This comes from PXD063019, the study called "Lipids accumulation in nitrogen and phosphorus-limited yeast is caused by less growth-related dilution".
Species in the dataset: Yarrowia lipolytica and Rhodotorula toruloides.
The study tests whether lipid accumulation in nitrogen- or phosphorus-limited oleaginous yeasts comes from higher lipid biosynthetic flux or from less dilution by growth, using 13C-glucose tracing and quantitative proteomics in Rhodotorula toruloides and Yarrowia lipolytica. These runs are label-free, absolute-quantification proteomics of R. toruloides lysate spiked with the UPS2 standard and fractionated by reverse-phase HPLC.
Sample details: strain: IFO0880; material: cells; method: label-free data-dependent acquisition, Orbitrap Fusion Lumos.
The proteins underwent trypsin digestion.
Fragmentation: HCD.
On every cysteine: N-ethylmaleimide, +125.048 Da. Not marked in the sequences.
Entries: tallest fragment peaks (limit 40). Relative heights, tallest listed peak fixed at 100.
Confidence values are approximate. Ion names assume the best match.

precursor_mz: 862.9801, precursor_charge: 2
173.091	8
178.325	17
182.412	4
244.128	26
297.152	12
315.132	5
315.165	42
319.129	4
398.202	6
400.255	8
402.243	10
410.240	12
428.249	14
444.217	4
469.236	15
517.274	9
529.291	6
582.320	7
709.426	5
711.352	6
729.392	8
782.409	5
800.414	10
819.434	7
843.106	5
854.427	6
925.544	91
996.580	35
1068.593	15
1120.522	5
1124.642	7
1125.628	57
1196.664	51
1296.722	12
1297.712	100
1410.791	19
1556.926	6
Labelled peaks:
y(3)+	402.243
y(4)+	517.274
y(8)+	925.544
y(9)+	996.580
y(10)+	1125.628
y(11)+	1196.664
y(12)+	1297.712
y(13)+	1410.791
b(2)+	173.091
b(3)+	244.128
b(4)+	315.165
b(5)+	428.249
b(6)+	529.291
b(8)+	729.392
b(9)+	800.414
b(4)-H2O+	297.152
b(5)-H2O+	410.240
b(7)-H2O+	582.320
b(9)-H2O+	782.409
a(5)+	400.255
Call: TAAAITAQ[Deamidated]APVLVDNLR (confident)
Modified residues: deamidation on Q8
Molecular formula: C75H129N21O25
Monoisotopic mass: 1723.9468 Da
Precursor error: -0.7 ppm
Explained intensity: 80%
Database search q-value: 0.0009
Neutral mass: 1723.946 Da
Stretches of unproven order: T1-A2, P10-V13, N15-R17